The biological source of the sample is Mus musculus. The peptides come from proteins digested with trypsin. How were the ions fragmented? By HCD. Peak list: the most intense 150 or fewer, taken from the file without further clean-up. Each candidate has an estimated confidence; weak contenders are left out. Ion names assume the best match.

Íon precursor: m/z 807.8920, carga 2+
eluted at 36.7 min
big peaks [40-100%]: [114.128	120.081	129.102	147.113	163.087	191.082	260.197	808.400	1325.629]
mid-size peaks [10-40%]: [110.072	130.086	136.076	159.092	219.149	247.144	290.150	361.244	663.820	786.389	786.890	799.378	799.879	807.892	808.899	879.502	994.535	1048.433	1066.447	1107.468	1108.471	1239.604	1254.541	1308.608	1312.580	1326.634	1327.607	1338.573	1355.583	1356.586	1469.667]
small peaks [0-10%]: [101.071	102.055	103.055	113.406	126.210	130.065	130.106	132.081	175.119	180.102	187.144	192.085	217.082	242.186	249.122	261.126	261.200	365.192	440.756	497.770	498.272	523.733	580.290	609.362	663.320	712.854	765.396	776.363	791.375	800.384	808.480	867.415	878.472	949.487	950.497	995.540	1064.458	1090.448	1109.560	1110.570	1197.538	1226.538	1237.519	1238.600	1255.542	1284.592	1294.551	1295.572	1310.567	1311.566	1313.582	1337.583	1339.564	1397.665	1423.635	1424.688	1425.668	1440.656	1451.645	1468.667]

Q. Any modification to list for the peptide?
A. Yes. Reportable: carbamylation on the N-terminus.

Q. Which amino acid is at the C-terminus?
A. K, lysine.

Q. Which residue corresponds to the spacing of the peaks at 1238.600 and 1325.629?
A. With a residue mass of 87.032, serine (S) matches the gap of 87.029.

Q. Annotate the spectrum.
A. immonium E (102.055) | immonium F (120.081) | y(1)-H2O (129.102) | y(1)-NH3 (130.086) | y(1)-H2O 13C (130.106) | y(1) (147.113) | a(1) (163.087) | b(1) (191.082) | b(1) 13C (192.085) | internal SE (217.082) | y(2)-H2O (242.186) | internal TF (249.122) | y(2) (260.197) | y(2) 13C (261.200) | b(2) (290.150) | y(3) (361.244) | y(8)++ (497.770) | y(8)++ 13C (498.272) | y(5) (609.362) | y(11)++ (663.320) | y(12)++ (712.854) | parent-NH3++ (799.378) | parent-NH3++ 13C (799.879) | parent-NH3++ 13C2 (800.384) | parent++ (807.892) | y(7) (879.502) | y(8) (994.535) | y(8) 13C (995.540) | b(9)-NH3 (1090.448) | b(9) (1107.468) | b(9) 13C (1108.471) | y(9) (1109.560) | y(9) 13C (1110.570) | a(10) (1226.538) | b(10)-NH3 (1237.519) | y(10) (1238.600) | b(10) (1254.541) | b(10) 13C (1255.542) | y(11)-NH3 (1308.608) | y(11) (1325.629) | y(11) 13C (1326.634) | b(11)-H2O (1337.583) | b(11) (1355.583) | b(11) 13C (1356.586) | b(12)-NH3 (1451.645) | b(12) (1468.667)

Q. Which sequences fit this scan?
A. [Carbamyl]-FVSEDDRNTFTLK (probable, 85%); else anything else (outside chance, 15%)

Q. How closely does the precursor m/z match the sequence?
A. The mass error is +0.6 ppm, as the calculated m/z is 807.8916.

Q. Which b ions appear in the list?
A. b1, b2, b9, b10, b11 and b12.

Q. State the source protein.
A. Heat shock 70 kDa protein 4 (Hspa4, Q61316), residues 640 to 652.